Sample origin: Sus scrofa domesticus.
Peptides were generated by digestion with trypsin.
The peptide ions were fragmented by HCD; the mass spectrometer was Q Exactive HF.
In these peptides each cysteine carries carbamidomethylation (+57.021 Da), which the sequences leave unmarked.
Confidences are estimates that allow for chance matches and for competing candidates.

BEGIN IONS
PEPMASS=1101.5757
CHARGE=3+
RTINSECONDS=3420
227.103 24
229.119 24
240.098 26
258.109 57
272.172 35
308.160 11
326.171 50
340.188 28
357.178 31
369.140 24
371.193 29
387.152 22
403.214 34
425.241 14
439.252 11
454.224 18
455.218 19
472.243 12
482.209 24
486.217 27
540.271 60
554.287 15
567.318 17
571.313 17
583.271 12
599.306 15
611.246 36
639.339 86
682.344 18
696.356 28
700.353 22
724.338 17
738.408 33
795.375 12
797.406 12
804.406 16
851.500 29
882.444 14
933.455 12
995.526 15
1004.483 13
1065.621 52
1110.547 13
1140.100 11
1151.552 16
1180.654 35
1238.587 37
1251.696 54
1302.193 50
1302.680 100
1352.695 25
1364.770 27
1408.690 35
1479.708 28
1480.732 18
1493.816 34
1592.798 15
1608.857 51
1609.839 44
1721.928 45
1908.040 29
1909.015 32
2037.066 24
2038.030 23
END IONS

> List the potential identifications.
VEQELTPEVLQEWLDELADTLLVVHMPR [99%]

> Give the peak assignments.
y(2) (272.172) | y(3) (403.214) | y(4) (540.271) | y(5) (639.339) | y(6) (738.408) | y(7) (851.500) | y(9) (1065.621) | y(10) (1180.654) | y(11) (1251.696) | y(12) (1364.770) | y(13) (1493.816) | y(14) (1608.857) | y(15) (1721.928) | y(16) (1908.040) | y(17) (2037.066) | y(22)++ (1302.193) | y(23)++ (1352.695) | b(2) (229.119) | b(3) (357.178) | b(4) (486.217) | b(5) (599.306) | b(6) (700.353) | b(7) (797.406) | b(6)-H2O (682.344) | a(5) (571.313) | internal-PE (227.103) | internal-EQ-H2O (240.098) | internal-EQ (258.109) | internal-PEV-H2O (308.160) | internal-PEV (326.171) | internal-EQE-H2O (369.140) | internal-QEL (371.193) | internal-EQE (387.152) | internal-QELT (472.243) | internal-PEVLQ (567.318) | internal-PEVLQE (696.356)

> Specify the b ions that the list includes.
b2, b3, b4, b5, b6 and b7.